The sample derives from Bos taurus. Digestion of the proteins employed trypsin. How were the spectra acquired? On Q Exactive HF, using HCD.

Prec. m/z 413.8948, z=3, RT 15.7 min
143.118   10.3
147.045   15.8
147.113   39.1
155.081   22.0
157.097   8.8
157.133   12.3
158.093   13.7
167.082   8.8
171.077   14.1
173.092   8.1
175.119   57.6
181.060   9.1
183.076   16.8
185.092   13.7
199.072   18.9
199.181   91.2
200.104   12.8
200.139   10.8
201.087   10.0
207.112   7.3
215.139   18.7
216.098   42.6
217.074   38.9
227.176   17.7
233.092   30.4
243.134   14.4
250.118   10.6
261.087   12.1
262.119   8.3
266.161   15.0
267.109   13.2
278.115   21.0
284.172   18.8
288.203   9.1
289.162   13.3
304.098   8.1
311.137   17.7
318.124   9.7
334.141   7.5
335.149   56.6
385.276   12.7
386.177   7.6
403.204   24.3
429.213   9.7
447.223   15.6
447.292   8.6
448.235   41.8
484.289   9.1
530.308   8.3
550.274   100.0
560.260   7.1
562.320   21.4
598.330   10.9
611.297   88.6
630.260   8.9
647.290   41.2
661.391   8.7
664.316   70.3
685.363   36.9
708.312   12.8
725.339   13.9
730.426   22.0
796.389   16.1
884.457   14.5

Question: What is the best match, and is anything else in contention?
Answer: LIEAQSNSLHK [99%]

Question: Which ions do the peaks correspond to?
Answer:
147.113 y1
199.181 a2
227.176 b2
266.161 y2-18
284.172 y2
484.289 y4
598.330 y5
685.363 y6
796.389 y7-17
884.457 y8